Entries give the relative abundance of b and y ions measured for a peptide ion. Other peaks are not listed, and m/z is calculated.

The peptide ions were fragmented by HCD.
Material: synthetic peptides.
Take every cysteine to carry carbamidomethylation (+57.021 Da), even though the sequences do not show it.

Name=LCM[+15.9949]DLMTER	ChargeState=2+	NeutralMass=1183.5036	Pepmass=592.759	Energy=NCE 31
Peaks
175.119 (214) (y_1)
274.122 (497) (b_2)
304.162 (118) (y_2)
405.209 (355) (y_3)
421.157 (24) (b_3)
536.217 (999) (y_8^2)
649.334 (544) (y_5)
764.361 (893) (y_6)
911.396 (982) (y_7)
1071.427 (202) (y_8)

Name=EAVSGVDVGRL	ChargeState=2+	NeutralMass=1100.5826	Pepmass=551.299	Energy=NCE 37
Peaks
132.102 (61) (y_1)
201.087 (456) (b_2)
288.203 (16) (y_2)
300.155 (48) (b_3)
345.224 (121) (y_3)
444.293 (463) (y_4)
559.320 (432) (y_5)
658.388 (115) (y_6)
715.410 (509) (y_7)
802.442 (999) (y_8)
901.510 (202) (y_9)
972.547 (19) (y_10)

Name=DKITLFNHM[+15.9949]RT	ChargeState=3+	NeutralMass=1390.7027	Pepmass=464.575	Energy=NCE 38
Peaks
120.066 (92) (y_1)
244.129 (999) (b_2)
276.167 (445) (y_2)
280.634 (249) (y_4^2)
337.656 (244) (y_5^2)
357.213 (563) (b_3)
411.190 (544) (y_6^2)
423.202 (579) (y_3)
458.261 (264) (b_4)
467.732 (529) (y_7^2)
518.256 (527) (y_8^2)
560.261 (626) (y_4)
571.345 (233) (b_5)
574.798 (81) (y_9^2)
674.304 (581) (y_5)
718.413 (55) (b_6)
821.372 (742) (y_6)
934.456 (213) (y_7)
1035.504 (146) (y_8)

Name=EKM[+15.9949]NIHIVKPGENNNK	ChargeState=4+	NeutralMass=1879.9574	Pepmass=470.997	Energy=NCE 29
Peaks
131.081 (68) (y_2^2)
147.113 (420) (y_1)
258.145 (48) (b_2)
261.156 (85) (y_2)
385.187 (101) (b_6^2)
386.683 (614) (y_7^2)
417.226 (498) (y_11^3)
441.729 (177) (b_7^2)
454.921 (125) (y_12^3)
489.242 (188) (y_4)
491.263 (149) (b_8^2)
492.935 (248) (y_13^3)
500.265 (286) (y_9^2)
519.223 (62) (b_4)
540.944 (61) (b_14^3)
541.947 (843) (y_14^3)
556.807 (917) (y_10^2)
578.958 (399) (b_15^3)
584.646 (122) (y_15^3)
618.284 (83) (y_5)
625.336 (575) (y_11^2)
675.306 (223) (y_6)
681.878 (65) (y_12^2)
769.366 (83) (b_6)
772.358 (999) (y_7)
900.453 (48) (y_8)
999.522 (86) (y_9)

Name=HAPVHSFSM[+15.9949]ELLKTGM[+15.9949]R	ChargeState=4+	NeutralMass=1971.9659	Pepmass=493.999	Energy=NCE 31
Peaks
175.119 (134) (y_1)
209.103 (733) (b_2)
271.645 (635) (b_5^2)
304.663 (140) (y_5^2)
306.156 (58) (b_3)
315.161 (280) (b_6^2)
379.176 (156) (y_3)
380.503 (40) (b_10^3)
405.224 (999) (b_4)
432.212 (160) (b_8^2)
480.223 (535) (y_4)
505.729 (206) (b_9^2)
523.590 (235) (y_13^3)
542.283 (43) (b_5)
570.251 (801) (b_10^2)
588.964 (195) (y_15^3)
599.302 (296) (y_10^2)
608.318 (487) (y_5)
612.643 (181) (y_16^3)
626.793 (241) (b_11^2)
672.836 (235) (y_11^2)
716.352 (474) (y_12^2)
721.403 (254) (y_6)
784.882 (49) (y_13^2)
963.529 (41) (y_8)

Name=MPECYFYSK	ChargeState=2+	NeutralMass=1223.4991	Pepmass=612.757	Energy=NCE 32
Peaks
147.113 (92) (y_1)
229.101 (45) (b_2)
234.145 (192) (y_2)
354.174 (1) (y_5^2)
358.143 (68) (b_3)
397.208 (136) (y_3)
434.189 (9) (y_6^2)
498.710 (4) (y_7^2)
518.174 (15) (b_4)
544.277 (114) (y_4)
547.237 (999) (y_8^2)
681.237 (19) (b_5)
707.340 (98) (y_5)
828.305 (26) (b_6)
867.371 (240) (y_6)
991.369 (7) (b_7)
996.413 (240) (y_7)
1093.466 (278) (y_8)

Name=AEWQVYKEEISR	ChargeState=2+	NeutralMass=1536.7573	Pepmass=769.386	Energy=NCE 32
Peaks
175.119 (99) (y_1)
201.087 (145) (b_2)
262.151 (71) (y_2)
375.235 (99) (y_3)
381.211 (15) (y_6^2)
387.166 (177) (b_3)
462.743 (22) (y_7^2)
504.278 (154) (y_4)
512.277 (37) (y_8^2)
515.225 (205) (b_4)
576.306 (124) (y_9^2)
614.293 (107) (b_5)
633.320 (270) (y_5)
638.814 (5) (b_10^2)
669.346 (494) (y_10^2)
733.867 (77) (y_11^2)
761.415 (401) (y_6)
777.357 (23) (b_6)
905.452 (3) (b_7)
924.479 (999) (y_7)
1023.547 (653) (y_8)
1034.494 (25) (b_8)
1151.605 (273) (y_9)
1163.537 (29) (b_9)
1276.621 (6) (b_10)
1337.685 (94) (y_10)

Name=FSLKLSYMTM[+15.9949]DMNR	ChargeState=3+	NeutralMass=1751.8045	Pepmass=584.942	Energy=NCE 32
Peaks
175.119 (490) (y_1)
235.108 (218) (b_2)
289.162 (133) (y_2)
341.636 (61) (y_5^2)
420.202 (476) (y_3)
476.287 (85) (b_4)
535.229 (999) (y_4)
589.371 (112) (b_5)
676.403 (118) (b_6)
682.265 (769) (y_5)
783.312 (710) (y_6)
839.466 (595) (b_7)
914.353 (111) (y_7)
970.507 (119) (b_8)

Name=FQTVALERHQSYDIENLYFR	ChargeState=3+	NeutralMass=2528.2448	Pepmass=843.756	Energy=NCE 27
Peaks
175.119 (38) (y_1)
276.134 (237) (b_2)
377.182 (96) (b_3)
605.820 (40) (b_10^2)
649.336 (36) (b_11^2)
712.378 (93) (y_5)
788.381 (96) (b_13^2)
841.420 (36) (y_6)
870.926 (87) (y_13^2)
935.448 (181) (y_14^2)
954.504 (103) (y_7)
966.466 (33) (b_16^2)
991.990 (168) (y_15^2)
1027.508 (651) (y_16^2)
1069.531 (44) (y_8)
1077.042 (300) (y_17^2)
1127.566 (999) (y_18^2)
1319.627 (42) (y_10)

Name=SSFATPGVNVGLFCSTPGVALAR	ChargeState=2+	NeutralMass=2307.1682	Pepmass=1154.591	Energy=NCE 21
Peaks
175.119 (35) (y_1)
246.156 (32) (y_2)
322.140 (30) (b_3)
359.240 (38) (y_3)
393.177 (72) (b_4)
430.277 (106) (y_4)
494.225 (227) (b_5)
529.346 (6) (y_5)
586.367 (7) (y_6)
591.277 (9) (b_6)
648.299 (14) (b_7)
683.420 (255) (y_7)
747.367 (142) (b_8)
781.411 (5) (y_15^2)
784.468 (52) (y_8)
861.410 (40) (b_9)
871.500 (49) (y_9)
907.983 (999) (y_18^2)
958.507 (187) (y_19^2)
960.479 (155) (b_10)
994.025 (36) (y_20^2)
1017.500 (19) (b_11)
1031.530 (94) (y_10)
1067.559 (33) (y_21^2)
1130.584 (52) (b_12)
1178.599 (102) (y_11)
1277.652 (41) (b_13)
1291.683 (31) (y_12)
1348.704 (199) (y_13)
1437.683 (16) (b_14)
1447.773 (51) (y_14)
1524.715 (8) (b_15)
1561.816 (122) (y_15)
1625.763 (36) (b_16)
1660.884 (7) (y_16)
1717.905 (8) (y_17)
1814.958 (145) (y_18)
1878.906 (9) (b_19)
1916.006 (6) (y_19)

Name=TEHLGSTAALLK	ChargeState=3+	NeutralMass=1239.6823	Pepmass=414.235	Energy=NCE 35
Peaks
147.113 (998) (y_1)
187.144 (100) (y_3^2)
260.197 (995) (y_2)
368.156 (776) (b_3)
373.281 (505) (y_3)
444.318 (999) (y_4)
481.241 (122) (b_4)
515.355 (614) (y_5)
538.262 (414) (b_5)
616.403 (129) (y_6)
625.294 (176) (b_6)
726.342 (99) (b_7)
868.416 (85) (b_9)

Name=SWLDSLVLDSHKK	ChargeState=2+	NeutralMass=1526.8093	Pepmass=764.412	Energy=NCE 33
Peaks
147.113 (56) (y_1)
274.119 (999) (b_2)
275.208 (69) (y_2)
387.203 (59) (b_3)
412.267 (83) (y_3)
499.299 (224) (y_4)
502.230 (60) (b_4)
513.801 (38) (y_9^2)
571.314 (27) (y_10^2)
589.262 (45) (b_5)
614.326 (157) (y_5)
627.856 (130) (y_11^2)
702.346 (36) (b_6)
720.896 (30) (y_12^2)
727.410 (279) (y_6)
801.414 (18) (b_7)
826.478 (331) (y_7)
939.562 (141) (y_8)
1026.594 (229) (y_9)
1141.621 (472) (y_10)
1253.616 (13) (b_11)
1254.705 (360) (y_11)
1381.711 (24) (b_12)

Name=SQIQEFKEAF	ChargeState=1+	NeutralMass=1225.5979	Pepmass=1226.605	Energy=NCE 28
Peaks
166.086 (15) (y_1)
216.098 (357) (b_2)
329.182 (229) (b_3)
366.166 (17) (y_3)
457.241 (205) (b_4)
494.261 (465) (y_4)
586.283 (527) (b_5)
641.329 (370) (y_5)
733.352 (390) (b_6)
770.372 (165) (y_6)
861.446 (108) (b_7)
898.430 (121) (y_7)
990.489 (999) (b_8)
1011.515 (75) (y_8)
1061.526 (764) (b_9)

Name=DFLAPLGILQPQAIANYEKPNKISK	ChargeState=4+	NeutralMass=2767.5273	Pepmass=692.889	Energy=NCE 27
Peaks
147.113 (57) (y_1)
197.127 (34) (y_5^3)
263.103 (208) (b_2)
376.187 (154) (b_3)
447.224 (144) (b_4)
544.277 (28) (b_5)
567.649 (414) (y_15^3)
646.354 (44) (y_11^2)
702.896 (39) (y_12^2)
714.382 (105) (b_7)
738.414 (78) (y_13^2)
774.778 (548) (y_21^3)
798.457 (159) (y_22^3)
802.444 (39) (y_14^2)
827.466 (242) (b_8)
850.970 (999) (y_15^2)
914.999 (101) (y_16^2)
940.550 (68) (b_9)
971.541 (96) (y_17^2)
1056.594 (60) (y_19^2)
1068.609 (49) (b_10)